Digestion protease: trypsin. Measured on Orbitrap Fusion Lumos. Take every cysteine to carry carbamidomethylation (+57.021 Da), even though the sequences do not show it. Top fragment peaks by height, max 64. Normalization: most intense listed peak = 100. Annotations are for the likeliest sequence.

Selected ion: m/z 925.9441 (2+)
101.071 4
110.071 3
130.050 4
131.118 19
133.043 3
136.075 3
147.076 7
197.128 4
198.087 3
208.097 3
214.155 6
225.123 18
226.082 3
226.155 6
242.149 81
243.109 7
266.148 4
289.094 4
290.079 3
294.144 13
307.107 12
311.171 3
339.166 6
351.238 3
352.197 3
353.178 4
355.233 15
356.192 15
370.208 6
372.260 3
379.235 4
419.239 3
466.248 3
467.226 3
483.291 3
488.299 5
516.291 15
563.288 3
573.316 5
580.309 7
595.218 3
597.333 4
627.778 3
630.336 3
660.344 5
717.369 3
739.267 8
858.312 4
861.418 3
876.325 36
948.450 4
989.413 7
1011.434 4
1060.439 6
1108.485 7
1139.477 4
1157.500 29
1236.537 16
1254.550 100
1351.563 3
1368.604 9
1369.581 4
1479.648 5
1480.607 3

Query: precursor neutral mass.
Evaluating 2 × (m/z − 1.00728) gives 1849.874 Da.

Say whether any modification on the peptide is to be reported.
No modifications to list.

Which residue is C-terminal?
Q, glutamine.

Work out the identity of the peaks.
101.071: Imm-Q, 110.071: Imm-H, 130.050: y1-NH3, 133.043: Imm-C(cam), 147.076: y1, 214.155: a2, 225.123: b2-NH3, 242.149: b2, 243.109: QN internal, 266.148: PPA internal, 289.094: y2-H2O, 290.079: y2-NH3, 307.107: y2, 355.233: b3, 356.192: LQN internal, 370.208: QLQ internal, 379.235: PPAI internal, 419.239: PAIH internal, 483.291: b4, 516.291: PPAIH internal, 573.316: PPAIHG internal, 580.309: b5-NH3, 595.218: y6, 597.333: b5, 627.778: y13++, 739.267: y8, 858.312: y9-H2O, 876.325: y9, 989.413: y10, 1060.439: y11, 1139.477: y12-H2O, 1157.500: y12, 1236.537: y13-H2O, 1254.550: y13, 1351.563: y14-NH3, 1368.604: y14

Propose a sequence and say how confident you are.
LQLQNPPAIHGSGSGSCQ, probability 0.99

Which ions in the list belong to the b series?
b2, b3, b4 and b5.

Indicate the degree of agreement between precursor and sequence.
With a calculated m/z of 925.9443, the error comes to -0.2 ppm.